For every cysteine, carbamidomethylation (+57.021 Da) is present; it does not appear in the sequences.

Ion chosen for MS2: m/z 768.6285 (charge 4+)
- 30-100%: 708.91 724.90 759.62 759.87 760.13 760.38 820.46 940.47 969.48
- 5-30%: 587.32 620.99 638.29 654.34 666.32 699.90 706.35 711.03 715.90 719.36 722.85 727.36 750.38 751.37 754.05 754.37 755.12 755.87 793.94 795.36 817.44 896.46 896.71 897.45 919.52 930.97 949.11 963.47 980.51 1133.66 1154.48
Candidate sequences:
  IIAMKEALETDELM(ox)QKVSTEEQRESF (prob. 45%)
  IIAM(ox)KEALETDELMQKVSTEEQRESF (prob. 45%)
Positional isomers that this scan does not fully resolve.
Protein match: Uncharacterized protein (CHLRE_10g439900v5, A0A2K3DAF7)
Location: 765-790
Peak identities, assuming the first: b25+++ (969.48); b24+++ (940.47); y24+++ (949.11); b17++ (980.51); y5+ (666.32); y6+ (795.36); b23+++ (897.45); b16++ (930.97); b16+++ (620.99)

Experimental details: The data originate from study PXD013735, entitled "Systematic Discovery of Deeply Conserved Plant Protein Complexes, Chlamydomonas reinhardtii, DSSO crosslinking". Organism of origin: Chlamydomonas reinhardtii. Co-fractionation and crosslinking mass spectrometry to discover conserved protein complexes in Chlamydomonas reinhardtii. A native cell extract was separated by size exclusion chromatography. Each fraction was crosslinked with DSSO and digested with trypsin or chymotrypsin, and each digest was run twice. Recorded for this sample: run type: fraction series; strain: UTEX 90; material: whole-cell native extract; treatment: DSSO crosslinking (0.5 mM, 1 hour); extract: size exclusion chromatography fraction of native extract; fraction: SEC fraction 14. Proteolysis: chymotrypsin. Instrument: Orbitrap Fusion Lumos; fragmentation: CID.